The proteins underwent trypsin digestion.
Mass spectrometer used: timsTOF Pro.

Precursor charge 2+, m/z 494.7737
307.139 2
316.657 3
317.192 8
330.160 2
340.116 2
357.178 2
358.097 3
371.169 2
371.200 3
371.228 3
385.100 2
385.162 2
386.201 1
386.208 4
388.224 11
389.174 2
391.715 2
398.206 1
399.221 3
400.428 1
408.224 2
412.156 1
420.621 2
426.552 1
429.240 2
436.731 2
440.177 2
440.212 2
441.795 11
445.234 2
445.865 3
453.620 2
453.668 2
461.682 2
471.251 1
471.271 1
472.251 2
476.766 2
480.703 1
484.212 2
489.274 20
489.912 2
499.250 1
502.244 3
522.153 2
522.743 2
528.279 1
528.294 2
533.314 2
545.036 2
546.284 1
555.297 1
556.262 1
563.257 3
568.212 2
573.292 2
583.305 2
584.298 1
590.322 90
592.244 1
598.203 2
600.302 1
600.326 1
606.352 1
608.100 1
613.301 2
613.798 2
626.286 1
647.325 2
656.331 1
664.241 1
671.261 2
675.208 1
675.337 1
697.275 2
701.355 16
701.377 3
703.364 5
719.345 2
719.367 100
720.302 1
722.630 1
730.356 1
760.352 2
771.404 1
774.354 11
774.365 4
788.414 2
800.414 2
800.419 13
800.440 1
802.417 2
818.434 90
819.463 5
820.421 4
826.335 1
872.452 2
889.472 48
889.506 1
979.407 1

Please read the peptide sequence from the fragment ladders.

Neutral mass 987.533 Da (precursor m/z 494.7737, 2+).

y-ion series, C-terminus onward, starting at 19.018 (water plus a proton):
y(n) 317.192: +298.174 = an unread stretch
y(n) 388.224: +71.032 = A
y(n) 489.274: +101.050 = T
y(n) 590.322: +101.048 = T
y(n) 719.367: +129.045 = E
y(n) 818.434: +99.067 = V
y(n) 889.472: +71.038 = A
Last y ion to whole peptide (MH+): 99.07 = V

Combined: VAVETTA(298.174 Da). These steps give only the mass of each gap.

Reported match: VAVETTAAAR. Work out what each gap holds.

AAR accounts for the 298.174 gap (calc. 298.175).
Its calculated mass is 987.535 Da, and the precursor gives 987.533.

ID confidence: confident
Marked peaks: 719.367 y_7, 590.322 y_6, 818.434 y_8, 889.472 y_9, 489.274 y_5, 701.355 y_7-H2O, 800.419 y_8-H2O, 388.224 y_4, 317.192 y_3, 399.221 b_4, 371.228 a_4, 371.200 y_4-NH3, 445.234 y_9++, 472.251 y_5-NH3, 583.305 b_6-H2O, 436.731 y_9-NH3++, 573.292 y_6-NH3, 872.452 y_9-NH3, 471.271 y_5-H2O